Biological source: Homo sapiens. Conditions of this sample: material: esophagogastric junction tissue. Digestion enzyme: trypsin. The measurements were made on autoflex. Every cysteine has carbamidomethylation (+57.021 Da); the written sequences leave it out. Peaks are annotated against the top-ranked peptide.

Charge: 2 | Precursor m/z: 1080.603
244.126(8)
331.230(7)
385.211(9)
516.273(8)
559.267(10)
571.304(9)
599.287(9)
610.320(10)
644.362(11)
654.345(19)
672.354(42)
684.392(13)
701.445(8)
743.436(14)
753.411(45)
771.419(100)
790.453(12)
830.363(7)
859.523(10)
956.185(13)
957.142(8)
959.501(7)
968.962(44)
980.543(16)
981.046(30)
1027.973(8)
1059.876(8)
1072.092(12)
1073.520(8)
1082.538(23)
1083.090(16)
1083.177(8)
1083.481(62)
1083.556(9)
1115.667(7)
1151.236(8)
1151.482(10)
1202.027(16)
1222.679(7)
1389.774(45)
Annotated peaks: 701.445 -> y6; 859.523 -> y8 +GT; 1389.774 -> y13; 980.543 -> y19^2; 385.211 -> b4; 559.267 -> b6 +SS; 672.354 -> b7 +I; 771.419 -> b8 +V; 654.345 -> b7-H2O; 753.411 -> b8-H2O; 644.362 -> a7; 1072.092 -> precursor-NH3^2; 571.304 -> internal PSSSIV; 981.046 -> y19^2 M+1
First choice: LSPSSSIVPAFNTGTITQVIK
Posterior probability: 0.90
Modifications: none | Molecular formula: C97H162N24O31 | Monoisotopic mass: 2159.1838 Da | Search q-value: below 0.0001 | Neutral mass: 2159.191 Da